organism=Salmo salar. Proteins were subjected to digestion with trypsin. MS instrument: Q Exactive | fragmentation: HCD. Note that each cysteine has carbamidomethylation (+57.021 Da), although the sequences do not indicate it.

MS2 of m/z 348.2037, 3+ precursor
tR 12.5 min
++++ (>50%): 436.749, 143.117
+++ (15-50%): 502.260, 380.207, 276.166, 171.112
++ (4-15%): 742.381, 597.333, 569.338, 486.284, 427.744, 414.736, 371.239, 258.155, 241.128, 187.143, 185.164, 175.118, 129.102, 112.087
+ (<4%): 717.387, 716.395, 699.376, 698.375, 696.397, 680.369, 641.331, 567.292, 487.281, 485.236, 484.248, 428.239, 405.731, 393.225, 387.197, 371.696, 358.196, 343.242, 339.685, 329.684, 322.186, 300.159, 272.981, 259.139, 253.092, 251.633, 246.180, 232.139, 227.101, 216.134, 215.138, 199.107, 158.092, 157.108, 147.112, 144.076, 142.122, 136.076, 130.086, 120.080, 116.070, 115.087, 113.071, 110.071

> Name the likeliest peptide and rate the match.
{"AVITRPETR": 0.99}

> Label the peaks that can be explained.
m/z 112.09: Imm-R-NH3
m/z 143.12: a2
m/z 157.11: y1-H2O
m/z 158.09: y1-NH3
m/z 171.11: b2
m/z 175.12: y1
m/z 187.14: internal IT-CO
m/z 199.11: internal PE-CO
m/z 215.14: internal IT
m/z 227.10: internal PE
m/z 251.63: y4++
m/z 258.16: y2-H2O
m/z 259.14: y2-NH3
m/z 276.17: y2
m/z 329.68: y5++
m/z 371.24: internal ITR
m/z 371.70: y6-NH3++
m/z 380.21: y6++
m/z 387.20: y3-H2O
m/z 427.74: y7-H2O++
m/z 428.24: y7-NH3++
m/z 436.75: y7++
m/z 484.25: y4-H2O
m/z 485.24: y4-NH3
m/z 486.28: y8++
m/z 502.26: y4
m/z 641.33: y5-NH3
m/z 742.38: y6-NH3

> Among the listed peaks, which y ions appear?
y1, y2, y4, y5, y6, y7 and y8.

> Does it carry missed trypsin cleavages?
No site was missed.